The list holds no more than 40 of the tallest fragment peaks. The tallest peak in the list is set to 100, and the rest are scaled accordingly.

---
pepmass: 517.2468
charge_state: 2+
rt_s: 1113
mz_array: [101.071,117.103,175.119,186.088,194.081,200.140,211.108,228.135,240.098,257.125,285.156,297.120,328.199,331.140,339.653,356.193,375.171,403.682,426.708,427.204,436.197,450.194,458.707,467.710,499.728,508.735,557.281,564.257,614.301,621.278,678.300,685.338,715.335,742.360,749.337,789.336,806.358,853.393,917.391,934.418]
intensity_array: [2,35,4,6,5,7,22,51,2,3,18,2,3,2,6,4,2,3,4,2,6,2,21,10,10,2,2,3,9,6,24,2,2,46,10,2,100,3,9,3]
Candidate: VQGAGGQNM[+15.9949]R
Estimated probability: 99%
Elemental formula: C39H68N16O15S
Backbone bonds with an ion: 8 of 9
Measured neutral mass: 1032.479 Da
Identified fragments: 101.071 -> imm(Q) | 175.119 -> y1 | 186.088 -> internal-QG | 200.140 -> a2 | 211.108 -> b2-17 | 228.135 -> b2 | 257.125 -> internal-QGA | 285.156 -> b3 | 328.199 -> a4 | 331.140 -> y6-17(2+) | 339.653 -> y6(2+) | 356.193 -> b4 | 375.171 -> y7(2+) | 403.682 -> y8(2+) | 436.197 -> y3 | 467.710 -> y9(2+) | 508.735 -> parent-17(2+) | 557.281 -> y5-64 | 564.257 -> y4 | 614.301 -> y6-64 | 621.278 -> y5 | 678.300 -> y6 | 685.338 -> y7-64 | 742.360 -> y8-64 | 749.337 -> y7 | 789.336 -> y8-17 | 806.358 -> y8 | 917.391 -> y9-17 | 934.418 -> y9

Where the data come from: The sample was prepared from Homo sapiens. The sample: material: cells; strain: 143B.TK- and its rho0 derivative (mixed); method: SILAC labelling, Q Exactive; silac mix: rho0 cells versus parental 143B.TK- cells. The enzyme used for digestion was trypsin. Fragment ions were generated by HCD.